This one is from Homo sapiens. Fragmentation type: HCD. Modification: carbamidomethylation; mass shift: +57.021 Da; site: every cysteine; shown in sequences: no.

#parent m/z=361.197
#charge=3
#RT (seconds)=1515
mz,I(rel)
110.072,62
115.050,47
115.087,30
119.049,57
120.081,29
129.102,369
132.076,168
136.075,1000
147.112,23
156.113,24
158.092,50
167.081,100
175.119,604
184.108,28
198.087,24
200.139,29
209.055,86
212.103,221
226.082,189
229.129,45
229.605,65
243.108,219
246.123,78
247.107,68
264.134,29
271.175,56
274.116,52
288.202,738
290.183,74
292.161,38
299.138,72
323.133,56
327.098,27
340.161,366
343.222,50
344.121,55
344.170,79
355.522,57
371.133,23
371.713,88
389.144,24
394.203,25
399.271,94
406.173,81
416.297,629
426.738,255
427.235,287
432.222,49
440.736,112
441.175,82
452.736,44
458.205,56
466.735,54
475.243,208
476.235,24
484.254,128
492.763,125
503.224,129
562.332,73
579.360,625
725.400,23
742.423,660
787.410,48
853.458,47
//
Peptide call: PNQYYKIR - almost certain, 99%
Chemical formula: C50H76N14O13; Protein's organism: Homo sapiens; Precursor neutral mass: 1080.569 Da; Order not fixed by the main ion series: none
Fragment annotation: immonium Y 136.08, y2 288.20, y5 742.42, y3 416.30, y4 579.36, y1 175.12, b3 340.16, y6-NH3++ 427.24, b2 212.10, int. NQ 243.11, b4 503.22, y7-NH3++ 484.25, y7++ 492.76, y3-NH3 399.27, y5++ 371.71, int. NQY 406.17, y4++ 290.18, y4-NH3 562.33, parent-NH3+++ 355.52, b3-NH3 323.13, y2-NH3 271.18, y1-NH3 158.09, y6-NH3 853.46, y3-NH3++ 200.14, a2 184.11, y5-NH3 725.40